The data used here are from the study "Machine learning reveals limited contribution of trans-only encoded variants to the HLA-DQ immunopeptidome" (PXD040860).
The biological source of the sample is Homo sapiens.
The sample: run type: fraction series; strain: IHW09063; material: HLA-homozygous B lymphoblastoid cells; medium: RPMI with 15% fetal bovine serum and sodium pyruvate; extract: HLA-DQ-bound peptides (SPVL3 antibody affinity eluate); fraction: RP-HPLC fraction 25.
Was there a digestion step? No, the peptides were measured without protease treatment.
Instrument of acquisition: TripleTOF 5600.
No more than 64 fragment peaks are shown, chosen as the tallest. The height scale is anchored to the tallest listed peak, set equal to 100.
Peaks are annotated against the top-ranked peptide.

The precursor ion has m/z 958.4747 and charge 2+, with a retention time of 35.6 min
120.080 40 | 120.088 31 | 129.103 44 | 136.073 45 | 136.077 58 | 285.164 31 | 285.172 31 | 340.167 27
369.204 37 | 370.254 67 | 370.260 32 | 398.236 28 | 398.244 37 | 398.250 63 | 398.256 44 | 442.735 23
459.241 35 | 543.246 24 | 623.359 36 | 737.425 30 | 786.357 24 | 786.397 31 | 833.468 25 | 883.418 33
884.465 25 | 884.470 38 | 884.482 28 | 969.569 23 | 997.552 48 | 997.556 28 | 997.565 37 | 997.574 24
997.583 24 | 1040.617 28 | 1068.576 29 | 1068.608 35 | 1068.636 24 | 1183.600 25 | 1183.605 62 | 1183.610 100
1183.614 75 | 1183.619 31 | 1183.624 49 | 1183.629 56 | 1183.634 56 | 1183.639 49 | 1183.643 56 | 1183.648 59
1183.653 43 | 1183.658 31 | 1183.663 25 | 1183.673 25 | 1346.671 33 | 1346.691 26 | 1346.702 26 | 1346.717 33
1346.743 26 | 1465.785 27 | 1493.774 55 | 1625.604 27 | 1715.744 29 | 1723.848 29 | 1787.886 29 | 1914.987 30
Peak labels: [(285.164, "b2"), (398.250, "b3"), (623.359, "b5"), (737.425, "b6"), (884.470, "b7"), (997.556, "b8"), (1068.608, "b9"), (1183.624, "b10"), (1346.691, "b11"), (1493.774, "b12"), (1723.848, "b14"), (370.254, "a3"), (969.569, "a8"), (340.167, "internal PQN"), (120.080, "imm(F)"), (136.077, "imm(Y)")]
Proposed sequence: RQIPQNFIADYFETSS [very strong]
Mods: none | Elemental formula: C86H126N22O28 | Theoretical neutral mass: 1914.9112 Da | Mass error: +12.3 ppm | Cleavages seen: 11 of 15 | Order taken from the database: R1-Q2, P4-Q5, E13-T14